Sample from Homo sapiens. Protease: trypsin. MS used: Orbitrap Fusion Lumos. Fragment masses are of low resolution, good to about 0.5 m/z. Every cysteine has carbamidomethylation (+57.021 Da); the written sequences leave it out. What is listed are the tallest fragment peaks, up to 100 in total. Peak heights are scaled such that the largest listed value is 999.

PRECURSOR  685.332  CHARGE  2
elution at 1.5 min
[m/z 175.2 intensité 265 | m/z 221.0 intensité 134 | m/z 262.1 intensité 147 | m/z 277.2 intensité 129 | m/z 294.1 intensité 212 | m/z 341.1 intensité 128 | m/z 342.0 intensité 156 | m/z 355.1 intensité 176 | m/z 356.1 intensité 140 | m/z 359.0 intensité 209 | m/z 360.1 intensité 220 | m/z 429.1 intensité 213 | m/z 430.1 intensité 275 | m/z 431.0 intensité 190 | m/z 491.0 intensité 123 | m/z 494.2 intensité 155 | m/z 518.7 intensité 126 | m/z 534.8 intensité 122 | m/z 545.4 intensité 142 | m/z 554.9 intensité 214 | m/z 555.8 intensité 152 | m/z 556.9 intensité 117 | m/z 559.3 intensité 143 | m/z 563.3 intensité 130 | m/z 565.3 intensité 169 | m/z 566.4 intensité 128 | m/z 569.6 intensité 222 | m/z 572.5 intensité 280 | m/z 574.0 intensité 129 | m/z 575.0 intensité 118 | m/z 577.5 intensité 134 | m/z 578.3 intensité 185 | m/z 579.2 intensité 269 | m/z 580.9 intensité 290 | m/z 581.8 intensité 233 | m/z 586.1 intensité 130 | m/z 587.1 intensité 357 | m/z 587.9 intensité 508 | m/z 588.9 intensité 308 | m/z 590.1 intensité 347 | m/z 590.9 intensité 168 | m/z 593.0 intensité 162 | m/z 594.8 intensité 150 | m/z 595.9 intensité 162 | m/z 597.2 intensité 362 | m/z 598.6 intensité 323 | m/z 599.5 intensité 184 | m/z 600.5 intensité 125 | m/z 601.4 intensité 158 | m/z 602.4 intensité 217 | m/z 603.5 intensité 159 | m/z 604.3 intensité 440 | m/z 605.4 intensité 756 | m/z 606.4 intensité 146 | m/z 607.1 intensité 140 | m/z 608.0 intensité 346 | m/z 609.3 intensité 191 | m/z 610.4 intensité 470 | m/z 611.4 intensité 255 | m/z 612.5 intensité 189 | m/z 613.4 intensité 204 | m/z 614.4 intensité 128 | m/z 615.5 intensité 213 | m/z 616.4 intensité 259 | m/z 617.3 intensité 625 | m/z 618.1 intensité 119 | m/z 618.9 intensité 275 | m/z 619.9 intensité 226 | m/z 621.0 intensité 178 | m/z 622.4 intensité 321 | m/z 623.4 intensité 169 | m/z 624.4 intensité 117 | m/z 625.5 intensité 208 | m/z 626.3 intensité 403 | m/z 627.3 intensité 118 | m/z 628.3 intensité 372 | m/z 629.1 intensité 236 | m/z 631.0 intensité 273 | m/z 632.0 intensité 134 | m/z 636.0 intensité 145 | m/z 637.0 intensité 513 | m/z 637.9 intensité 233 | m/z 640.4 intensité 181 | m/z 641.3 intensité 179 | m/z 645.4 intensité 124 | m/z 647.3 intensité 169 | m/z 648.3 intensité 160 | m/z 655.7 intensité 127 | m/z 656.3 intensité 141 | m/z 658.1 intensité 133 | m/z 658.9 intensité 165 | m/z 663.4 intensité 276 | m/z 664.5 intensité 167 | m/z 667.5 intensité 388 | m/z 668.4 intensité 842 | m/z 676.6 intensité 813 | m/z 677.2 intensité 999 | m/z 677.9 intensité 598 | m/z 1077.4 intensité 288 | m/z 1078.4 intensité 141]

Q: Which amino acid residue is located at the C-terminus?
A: Residue: arginine (R).

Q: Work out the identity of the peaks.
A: y1 = 175.2 | y2 = 262.1 | b2-NH3 = 277.2 | b2 = 294.1 | b4 = 494.2 | b5-NH3 = 578.3 | b10^2+ = 598.6 | y10^2+ = 617.3 | y5 = 647.3 | precursor-H2O^2+ = 676.6 | precursor-NH3^2+ = 677.2

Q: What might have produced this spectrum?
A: {"HRAETQEQQSR": "99%"}

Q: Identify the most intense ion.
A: Peak at m/z 677.2, assigned precursor-NH3^2+: the whole peptide after loss of ammonia.

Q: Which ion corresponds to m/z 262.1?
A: m/z 262.1 = y2; the last 2 residues (SR), charge 1+.

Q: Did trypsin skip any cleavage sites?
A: Missed after R2; count 1.

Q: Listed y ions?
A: y1, y2, y5 and y10.